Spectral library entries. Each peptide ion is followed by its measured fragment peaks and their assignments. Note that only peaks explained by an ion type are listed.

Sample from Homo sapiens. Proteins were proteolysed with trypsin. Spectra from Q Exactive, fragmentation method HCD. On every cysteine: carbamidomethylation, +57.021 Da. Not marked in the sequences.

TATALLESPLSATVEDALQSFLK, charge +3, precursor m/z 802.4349
(173.092,155) "b2"
(173.129,61) "internal LS-CO"
(201.124,90) "internal LS"
(211.144,73) "internal PL"
(256.130,163) "b3-H2O"
(327.167,328) "b4-H2O"
(345.178,96) "b4"
(407.267,102) "y3"
(440.249,129) "b5-H2O"
(458.259,108) "b5"
(494.298,401) "y4"
(553.340,279) "b6-H2O"
(622.357,280) "y5"
(682.378,105) "b7-H2O"
(735.442,286) "y6"
(769.414,130) "b8-H2O"
(806.485,135) "y7"
(921.508,440) "y8"
(1050.549,999) "y9"
(1149.624,138) "y10"
(1250.667,296) "y11"
(1408.725,153) "y13"
Confidence in the match: almost certain